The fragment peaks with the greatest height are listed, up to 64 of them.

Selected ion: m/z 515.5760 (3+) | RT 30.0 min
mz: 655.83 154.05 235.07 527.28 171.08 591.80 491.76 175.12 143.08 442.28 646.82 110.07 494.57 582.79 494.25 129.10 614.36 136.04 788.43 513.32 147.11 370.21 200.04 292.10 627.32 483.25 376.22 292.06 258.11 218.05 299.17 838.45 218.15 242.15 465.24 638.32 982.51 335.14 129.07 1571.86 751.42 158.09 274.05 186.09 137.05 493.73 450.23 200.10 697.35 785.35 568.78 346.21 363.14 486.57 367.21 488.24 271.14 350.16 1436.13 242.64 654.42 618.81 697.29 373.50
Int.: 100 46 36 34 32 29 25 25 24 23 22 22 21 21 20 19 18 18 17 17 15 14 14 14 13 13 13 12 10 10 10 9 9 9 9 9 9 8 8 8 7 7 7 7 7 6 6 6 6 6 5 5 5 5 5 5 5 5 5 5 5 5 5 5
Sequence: SM(+15.99)GAEAGSSHTAPAVR
Chance of being right: 99%
PTMs: oxidation on M2; Formula: C61H101N21O24S; Calculated monoisotopic mass: 1543.7049 Da; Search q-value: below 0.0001
Peak identities: 655.83 y14 2+, 235.07 b2, 527.28 y11 2+, 171.08 b2-CH4SO, 591.80 y12 2+, 491.76 y10 2+, 175.12 y1, 442.28 y4, 646.82 y14-H2O 2+, 110.07 imm H, 582.79 y12-H2O 2+, 494.25 precursor-CH4SO 3+, 614.36 y6, 513.32 y5, 292.10 b3, 627.32 y13 2+, 376.22 y7 2+, 258.11 int(GAE), 299.17 y6-NH3 2+, 838.45 y8, 982.51 y10, 335.14 a4, 129.07 int(GA), 751.42 y7, 158.09 y1-NH3, 363.14 b4, 486.57 y15 3+, 367.21 y7-H2O 2+

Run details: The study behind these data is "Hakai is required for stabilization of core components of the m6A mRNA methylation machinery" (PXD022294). The biological source of the sample is Drosophila melanogaster. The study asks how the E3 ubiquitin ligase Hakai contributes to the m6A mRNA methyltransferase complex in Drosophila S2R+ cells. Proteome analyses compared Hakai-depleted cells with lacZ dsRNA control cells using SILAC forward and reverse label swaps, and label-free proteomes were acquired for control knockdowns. S2R+ cells depleted by dsRNA over 6 days, MG132 for 6 h before RIPA lysis; SILAC heavy/light lysates mixed 1:1, in-gel trypsin digestion, C18 StageTips; LC-MS/MS on Q Exactive Plus, MaxQuant quantification. Experimental condition: strain: S2R+; material: cells; genotype: control knockdown (lacZ dsRNA). Proteins were digested with trypsin. MS/MS on Q Exactive Plus, fragmentation by HCD.